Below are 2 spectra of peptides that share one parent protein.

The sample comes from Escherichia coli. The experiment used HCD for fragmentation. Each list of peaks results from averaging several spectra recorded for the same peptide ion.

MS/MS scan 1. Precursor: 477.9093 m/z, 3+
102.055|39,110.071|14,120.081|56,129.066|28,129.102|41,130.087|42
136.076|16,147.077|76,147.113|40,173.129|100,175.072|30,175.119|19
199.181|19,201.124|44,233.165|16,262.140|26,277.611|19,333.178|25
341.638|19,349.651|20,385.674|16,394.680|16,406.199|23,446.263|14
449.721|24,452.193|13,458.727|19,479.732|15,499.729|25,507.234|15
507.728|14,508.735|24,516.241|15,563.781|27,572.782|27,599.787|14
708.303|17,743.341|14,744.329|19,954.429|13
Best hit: SSILDATIFLADK plus a potassium ion in place of a proton (+37.956 Da), site not determined (prob. 99%)
Annotation:
102.055|39 none,110.071|14 none,120.081|56 immonium F,129.066|28 none,129.102|41 y1-18,130.087|42 y1-17
136.076|16 none,147.077|76 a2,147.113|40 y1,173.129|100 internal-SI-28,175.072|30 b2,175.119|19 none
199.181|19 none,201.124|44 internal-SI,233.165|16 none,262.140|26 y2,277.611|19 none,333.178|25 y3
341.638|19 none,349.651|20 none,385.674|16 none,394.680|16 none,406.199|23 none,446.263|14 y4
449.721|24 none,452.193|13 none,458.727|19 none,479.732|15 none,499.729|25 none,507.234|15 none
507.728|14 y9-17^2,508.735|24 none,516.241|15 y9^2,563.781|27 y10-18^2,572.782|27 y10^2,599.787|14 none
708.303|17 b7-18,743.341|14 none,744.329|19 none,954.429|13 none

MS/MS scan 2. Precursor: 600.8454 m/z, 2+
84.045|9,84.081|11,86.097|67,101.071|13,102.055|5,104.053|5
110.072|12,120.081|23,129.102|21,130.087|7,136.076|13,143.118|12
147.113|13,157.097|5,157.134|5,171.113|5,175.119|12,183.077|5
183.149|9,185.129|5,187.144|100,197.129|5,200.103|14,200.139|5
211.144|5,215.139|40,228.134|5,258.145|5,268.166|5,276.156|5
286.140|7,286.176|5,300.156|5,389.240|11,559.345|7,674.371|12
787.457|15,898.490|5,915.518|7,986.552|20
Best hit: TLAQIDAVLEK (prob. 99%)
Annotation:
84.045|9 immonium E-18,84.081|11 immonium K-17,86.097|67 immonium L/I,101.071|13 immonium Q,102.055|5 immonium E,104.053|5 none
110.072|12 none,120.081|23 none,129.102|21 y1-18,130.087|7 y1-17,136.076|13 none,143.118|12 internal-AV-28
147.113|13 y1,157.097|5 none,157.134|5 internal-LA-28,171.113|5 internal-AV,175.119|12 none,183.077|5 none
183.149|9 none,185.129|5 internal-LA,187.144|100 a2,197.129|5 b2-18,200.103|14 internal-AQ,200.139|5 none
211.144|5 none,215.139|40 b2,228.134|5 none,258.145|5 y2-18,268.166|5 b3-18,276.156|5 y2
286.140|7 internal-DAV,286.176|5 b3,300.156|5 internal-IDA,389.240|11 y3,559.345|7 y5,674.371|12 y6
787.457|15 y7,898.490|5 y8-17,915.518|7 y8,986.552|20 y9

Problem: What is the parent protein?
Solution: RutC family protein YoaB (yoaB, P0AEB7).

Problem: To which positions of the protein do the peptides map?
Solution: TLAQIDAVLEK (42-52), SSILDATIFLADK (58-70).

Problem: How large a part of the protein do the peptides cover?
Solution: Residues covered: 24; residues in the protein: 114; coverage: 21%.